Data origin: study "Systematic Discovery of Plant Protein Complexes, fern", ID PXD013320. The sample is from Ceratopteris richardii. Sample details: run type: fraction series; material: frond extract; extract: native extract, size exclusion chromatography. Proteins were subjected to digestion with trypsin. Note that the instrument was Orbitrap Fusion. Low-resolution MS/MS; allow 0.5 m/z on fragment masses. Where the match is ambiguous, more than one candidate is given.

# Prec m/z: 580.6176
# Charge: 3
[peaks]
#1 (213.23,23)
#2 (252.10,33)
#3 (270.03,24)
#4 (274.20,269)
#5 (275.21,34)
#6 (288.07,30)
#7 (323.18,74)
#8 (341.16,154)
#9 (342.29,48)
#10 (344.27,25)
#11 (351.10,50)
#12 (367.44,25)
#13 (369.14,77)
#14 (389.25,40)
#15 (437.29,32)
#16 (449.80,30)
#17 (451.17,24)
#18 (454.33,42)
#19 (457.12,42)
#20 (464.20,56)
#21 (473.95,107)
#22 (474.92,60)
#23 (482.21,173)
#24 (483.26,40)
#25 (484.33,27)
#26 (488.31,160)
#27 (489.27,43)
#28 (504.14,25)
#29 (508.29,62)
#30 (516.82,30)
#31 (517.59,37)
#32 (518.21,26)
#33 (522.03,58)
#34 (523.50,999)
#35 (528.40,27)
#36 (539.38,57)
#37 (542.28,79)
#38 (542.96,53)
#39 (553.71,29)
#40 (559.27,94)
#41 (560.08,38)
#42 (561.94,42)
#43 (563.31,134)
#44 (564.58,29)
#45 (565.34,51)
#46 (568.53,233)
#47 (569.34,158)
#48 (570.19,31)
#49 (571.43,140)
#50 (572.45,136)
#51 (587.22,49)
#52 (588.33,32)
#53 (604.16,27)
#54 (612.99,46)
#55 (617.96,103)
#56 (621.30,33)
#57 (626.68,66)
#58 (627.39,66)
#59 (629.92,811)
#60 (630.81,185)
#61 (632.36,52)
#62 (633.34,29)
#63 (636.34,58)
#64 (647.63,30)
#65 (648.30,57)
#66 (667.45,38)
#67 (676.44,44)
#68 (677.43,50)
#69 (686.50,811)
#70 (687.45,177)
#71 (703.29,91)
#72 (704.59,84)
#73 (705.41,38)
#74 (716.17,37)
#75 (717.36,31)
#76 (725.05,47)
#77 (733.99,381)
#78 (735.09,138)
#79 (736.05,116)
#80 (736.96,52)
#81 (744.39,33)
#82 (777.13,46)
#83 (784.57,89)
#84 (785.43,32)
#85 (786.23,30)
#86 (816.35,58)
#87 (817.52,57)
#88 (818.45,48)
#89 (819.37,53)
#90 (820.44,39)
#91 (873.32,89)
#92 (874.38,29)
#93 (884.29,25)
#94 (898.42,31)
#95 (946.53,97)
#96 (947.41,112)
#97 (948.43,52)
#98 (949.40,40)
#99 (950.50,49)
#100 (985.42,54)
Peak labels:
m/z 274.20: y2 +VR
m/z 389.25: y3 +D
m/z 488.31: y4 +V
m/z 629.92: y11^2+
m/z 686.50: y12^2+ +I
m/z 784.57: y14^2+ +PV
m/z 523.50: y14^3+
m/z 270.03: b3 +DGP
m/z 369.14: b4 +V
m/z 482.21: b5 +I
m/z 733.99: b14^2+
m/z 617.96: b12-H2O^2+
m/z 341.16: a4
m/z 483.26: b5 iso1
m/z 489.27: y4 iso1
Suggested sequence: DGPVITDHGNM(ox)VVDVR (prob. 99%)
Modified residues: oxidation on M11
Molecular formula: C72H118N22O26S
Monoisotopic mass: 1738.8308 Da
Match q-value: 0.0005
Protein: ribose-5-phosphate isomerase (KP509_19G031100, A0A8T2SIX5)
Location: 234-249
Organism: Ceratopteris richardii